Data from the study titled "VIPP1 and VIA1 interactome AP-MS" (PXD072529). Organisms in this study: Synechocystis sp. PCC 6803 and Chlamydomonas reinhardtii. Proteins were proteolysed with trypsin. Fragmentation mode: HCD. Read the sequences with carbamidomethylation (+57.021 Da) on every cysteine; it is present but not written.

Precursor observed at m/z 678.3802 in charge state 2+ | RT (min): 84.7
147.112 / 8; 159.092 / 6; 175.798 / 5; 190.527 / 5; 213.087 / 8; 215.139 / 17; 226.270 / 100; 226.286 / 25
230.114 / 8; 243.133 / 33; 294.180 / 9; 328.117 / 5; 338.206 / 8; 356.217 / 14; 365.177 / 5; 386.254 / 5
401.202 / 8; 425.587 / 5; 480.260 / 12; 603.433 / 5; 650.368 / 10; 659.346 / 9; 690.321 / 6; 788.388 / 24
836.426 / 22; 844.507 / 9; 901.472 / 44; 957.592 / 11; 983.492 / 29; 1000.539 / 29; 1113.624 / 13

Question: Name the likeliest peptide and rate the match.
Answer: ELLVLENELQR - 99%

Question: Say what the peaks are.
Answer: 215.139 a2; 243.133 b2; 338.206 b3-H2O; 356.217 b3; 659.346 y5; 788.388 y6; 901.472 y7; 1000.539 y8; 1113.624 y9

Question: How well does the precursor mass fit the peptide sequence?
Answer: The deviation from the calculated m/z of 678.3801 is +0.2 ppm.

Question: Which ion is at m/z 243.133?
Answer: The signal at m/z 243.133 corresponds to b2, namely the first 2 residues (EL), charge 1+.

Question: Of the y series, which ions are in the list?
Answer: y5, y6, y7, y8 and y9.